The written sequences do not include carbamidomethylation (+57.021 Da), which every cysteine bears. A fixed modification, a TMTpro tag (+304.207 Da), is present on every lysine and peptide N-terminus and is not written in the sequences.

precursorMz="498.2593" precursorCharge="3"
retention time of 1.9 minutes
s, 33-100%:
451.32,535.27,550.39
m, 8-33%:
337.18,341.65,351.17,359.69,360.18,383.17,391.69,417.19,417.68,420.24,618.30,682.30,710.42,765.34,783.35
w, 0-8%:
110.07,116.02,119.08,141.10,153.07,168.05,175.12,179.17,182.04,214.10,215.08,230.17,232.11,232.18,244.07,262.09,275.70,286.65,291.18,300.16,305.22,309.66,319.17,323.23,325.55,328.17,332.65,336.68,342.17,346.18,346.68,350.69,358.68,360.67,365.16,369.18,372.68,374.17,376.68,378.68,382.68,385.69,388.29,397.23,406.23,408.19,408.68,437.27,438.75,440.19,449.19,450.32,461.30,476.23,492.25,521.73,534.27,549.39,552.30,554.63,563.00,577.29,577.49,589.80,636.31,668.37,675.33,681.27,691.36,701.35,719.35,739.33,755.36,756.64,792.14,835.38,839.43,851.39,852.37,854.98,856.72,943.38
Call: DDM(+15.99)TCVK (0.99)
Modified residues: oxidation on M3
Elemental formula: C49[13C]14H107N11[15N]4O21S2
Backbone bonds with an ion: 6 of 6
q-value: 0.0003
From protein: 4-trimethylaminobutyraldehyde dehydrogenase (ALDH9A1, P49189)
Observed mass: 1491.756 Da
Matched peaks: 244.07 int. TC-H2O, 262.09 int. TC, 275.70 y2++, 305.22 cleaved tag, 397.23 y4-H2O++, 420.24 b1, 451.32 y1, 492.25 parent-H2O+++, 535.27 b2, 550.39 y2, 618.30 b3-CH4SO, 682.30 b3, 710.42 y3, 719.35 b4-CH4SO, 755.36 a4, 765.34 b4-H2O, 783.35 b4, 943.38 b5

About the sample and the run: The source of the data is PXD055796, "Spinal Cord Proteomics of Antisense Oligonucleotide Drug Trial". Biological source: Homo sapiens. The sample: run type: fraction series; material: spinal cord tissue; extract: high-pH reversed-phase peptide fraction; fraction: 62. The sample was digested using trypsin. Instrument: Orbitrap Astral; fragmentation: HCD.